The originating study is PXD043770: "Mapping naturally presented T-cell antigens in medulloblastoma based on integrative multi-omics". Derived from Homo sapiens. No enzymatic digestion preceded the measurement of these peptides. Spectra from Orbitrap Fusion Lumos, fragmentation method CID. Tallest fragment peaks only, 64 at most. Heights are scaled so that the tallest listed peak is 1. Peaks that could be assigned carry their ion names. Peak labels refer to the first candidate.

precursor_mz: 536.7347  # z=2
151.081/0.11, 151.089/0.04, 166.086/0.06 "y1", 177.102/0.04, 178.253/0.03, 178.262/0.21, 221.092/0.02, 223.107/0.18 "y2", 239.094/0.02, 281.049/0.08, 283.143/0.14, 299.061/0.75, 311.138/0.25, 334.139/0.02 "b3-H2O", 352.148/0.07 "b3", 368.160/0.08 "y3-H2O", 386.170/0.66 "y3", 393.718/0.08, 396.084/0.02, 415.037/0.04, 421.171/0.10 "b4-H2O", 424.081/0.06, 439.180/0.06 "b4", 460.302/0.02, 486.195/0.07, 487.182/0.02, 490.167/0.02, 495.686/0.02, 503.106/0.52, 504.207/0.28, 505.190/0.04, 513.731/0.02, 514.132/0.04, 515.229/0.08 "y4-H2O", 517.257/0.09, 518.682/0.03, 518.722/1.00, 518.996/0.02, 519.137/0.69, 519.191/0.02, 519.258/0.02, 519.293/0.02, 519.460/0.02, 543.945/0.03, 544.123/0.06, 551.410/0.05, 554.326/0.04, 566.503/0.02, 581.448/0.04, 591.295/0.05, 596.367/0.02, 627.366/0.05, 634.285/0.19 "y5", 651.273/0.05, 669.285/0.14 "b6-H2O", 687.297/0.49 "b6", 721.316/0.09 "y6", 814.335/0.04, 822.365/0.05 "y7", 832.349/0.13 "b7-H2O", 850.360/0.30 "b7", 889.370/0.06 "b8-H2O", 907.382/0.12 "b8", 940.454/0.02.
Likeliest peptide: SYTSTFYGF - near certain, 99%
Modifications: none
Theoretical neutral mass: 1071.4549 Da
Matched intensity: 35%
Bond coverage: 6 of 8
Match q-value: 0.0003
Source protein: Fibrocystin-L (PKHD1L1, Q86WI1)
Position in protein: 2910-2918
Species: Homo sapiens